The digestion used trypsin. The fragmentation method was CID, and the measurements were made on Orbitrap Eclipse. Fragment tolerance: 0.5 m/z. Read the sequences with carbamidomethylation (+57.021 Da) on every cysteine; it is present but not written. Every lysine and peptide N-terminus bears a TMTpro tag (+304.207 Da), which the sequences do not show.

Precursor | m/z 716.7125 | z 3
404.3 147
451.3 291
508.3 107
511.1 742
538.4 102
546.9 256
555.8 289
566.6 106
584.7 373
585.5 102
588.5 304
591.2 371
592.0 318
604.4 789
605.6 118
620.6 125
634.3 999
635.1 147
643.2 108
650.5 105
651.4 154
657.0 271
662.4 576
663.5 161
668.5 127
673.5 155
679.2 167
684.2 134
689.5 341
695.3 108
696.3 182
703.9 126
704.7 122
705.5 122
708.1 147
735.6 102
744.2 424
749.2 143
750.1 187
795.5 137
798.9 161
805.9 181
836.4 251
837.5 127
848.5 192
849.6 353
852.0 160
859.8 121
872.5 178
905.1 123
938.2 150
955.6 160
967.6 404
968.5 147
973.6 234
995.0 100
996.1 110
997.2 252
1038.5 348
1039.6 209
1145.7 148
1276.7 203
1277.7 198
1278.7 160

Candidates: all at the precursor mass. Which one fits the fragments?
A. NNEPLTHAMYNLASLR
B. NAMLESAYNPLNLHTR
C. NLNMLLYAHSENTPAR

Best fit: A
Compare the matched b and y ions: 16 for A, 2 for B and 2 for C.

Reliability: 0.99
Fragment ions: 555.8: b7^2; 588.5: y10^2; 591.2: b8^2; 634.3: a3; 657.0: b9^2; 662.4: b3; 663.5: b3 13C; 673.5: y6; 744.2: y13^2; 795.5: b11^2; 836.4: y7; 837.5: y7 13C; 852.0: b12^2; 872.5: b5; 955.6: b6-H2O; 967.6: y8; 968.5: y8 13C; 973.6: b6; 1038.5: y9; 1039.6: y9 13C; 1276.7: y11; 1277.7: y11 13C